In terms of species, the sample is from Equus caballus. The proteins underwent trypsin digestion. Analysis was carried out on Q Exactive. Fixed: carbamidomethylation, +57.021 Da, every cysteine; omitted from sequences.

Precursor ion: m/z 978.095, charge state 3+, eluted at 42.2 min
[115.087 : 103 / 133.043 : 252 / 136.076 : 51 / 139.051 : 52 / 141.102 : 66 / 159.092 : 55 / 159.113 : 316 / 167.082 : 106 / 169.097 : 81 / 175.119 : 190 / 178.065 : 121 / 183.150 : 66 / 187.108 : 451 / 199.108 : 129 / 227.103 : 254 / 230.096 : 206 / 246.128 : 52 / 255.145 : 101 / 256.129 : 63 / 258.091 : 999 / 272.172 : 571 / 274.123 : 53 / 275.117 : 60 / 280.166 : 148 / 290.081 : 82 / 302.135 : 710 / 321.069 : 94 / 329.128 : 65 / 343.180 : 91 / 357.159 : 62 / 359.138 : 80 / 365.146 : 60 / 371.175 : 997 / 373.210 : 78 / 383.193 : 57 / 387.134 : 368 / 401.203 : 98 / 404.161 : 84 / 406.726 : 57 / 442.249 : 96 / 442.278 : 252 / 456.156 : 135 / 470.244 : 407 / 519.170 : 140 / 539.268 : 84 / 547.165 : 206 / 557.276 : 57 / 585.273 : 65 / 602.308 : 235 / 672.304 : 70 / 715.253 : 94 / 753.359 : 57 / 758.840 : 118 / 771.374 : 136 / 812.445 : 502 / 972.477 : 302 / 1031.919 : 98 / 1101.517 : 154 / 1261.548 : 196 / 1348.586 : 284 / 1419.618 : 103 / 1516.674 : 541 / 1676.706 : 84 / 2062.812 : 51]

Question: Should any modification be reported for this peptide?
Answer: The answer is no.

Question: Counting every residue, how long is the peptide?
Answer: The peptide has 25 residues.

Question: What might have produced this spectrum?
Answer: SVDVPCIVPECCPASCECPLCGLPR (99%)

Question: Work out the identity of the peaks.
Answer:
mz,ion
133.043,imm(C(cam))
159.113,a2
169.097,b2-H2O
175.119,y1
187.108,b2
199.108,internal PE-CO
227.103,internal PE
230.096,internal PC-CO
246.128,internal CI-CO
255.145,y2-NH3
256.129,internal PAS
258.091,internal PC
272.172,y2
274.123,internal CI
290.081,internal EC
302.135,b3
321.069,internal CC
329.128,internal CPA
357.159,internal VPC
371.175,internal PCI
373.210,a4
383.193,b4-H2O
387.134,internal PEC
401.203,b4
406.726,y7++
442.278,y4
470.244,internal VPCI
547.165,internal PECC
602.308,y5
715.253,internal PECCPA
753.359,b7-H2O
758.840,y13++
771.374,b7
812.445,y7
972.477,y8
1031.919,y17++
1101.517,y9
1261.548,y10
1348.586,y11
1419.618,y12
1516.674,y13
1676.706,y14

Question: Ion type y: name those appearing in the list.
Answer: y1, y2, y4, y5, y7, y8, y9, y10, y11, y12, y13, y14 and y17.

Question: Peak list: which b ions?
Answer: b2, b3, b4 and b7.